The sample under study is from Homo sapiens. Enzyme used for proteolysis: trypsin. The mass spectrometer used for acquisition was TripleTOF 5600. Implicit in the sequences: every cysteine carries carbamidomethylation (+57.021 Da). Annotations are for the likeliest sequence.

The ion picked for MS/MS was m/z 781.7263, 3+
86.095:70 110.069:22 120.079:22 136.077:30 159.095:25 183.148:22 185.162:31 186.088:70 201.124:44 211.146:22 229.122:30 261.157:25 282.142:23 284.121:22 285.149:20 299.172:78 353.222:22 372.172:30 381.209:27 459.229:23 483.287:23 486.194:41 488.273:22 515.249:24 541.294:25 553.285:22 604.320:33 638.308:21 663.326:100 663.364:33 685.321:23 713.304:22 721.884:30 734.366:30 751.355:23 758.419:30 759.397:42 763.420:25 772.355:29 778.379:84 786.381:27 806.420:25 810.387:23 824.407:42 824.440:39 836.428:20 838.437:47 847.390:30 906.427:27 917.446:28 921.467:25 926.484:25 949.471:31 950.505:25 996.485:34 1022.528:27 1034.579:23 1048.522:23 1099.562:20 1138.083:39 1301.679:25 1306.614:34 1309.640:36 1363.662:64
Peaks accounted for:
m/z 758.419: y7
m/z 1034.579: y9
m/z 1309.640: y11
m/z 950.505: y17 2+
m/z 638.308: b6
m/z 824.407: b8
m/z 921.467: b9
m/z 86.095: imm(L/I)
m/z 120.079: imm(F)
m/z 136.077: imm(Y)
Likeliest peptide: VQTDPPSVPICDLYPNGVFPK
Chance of being right: 90%
Chemical formula: C107H163N25O32S
Precursor mass error: -2.0 ppm
Share of listed intensity explained: 16%
Bond coverage: 7 of 20
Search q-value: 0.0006
Source protein: Methionine aminopeptidase 2 (METAP2, P50579)
Organism: Homo sapiens
Stretches of unproven order: V1-D4, S7-V8, C11-D12, L13-Y14, P15-K21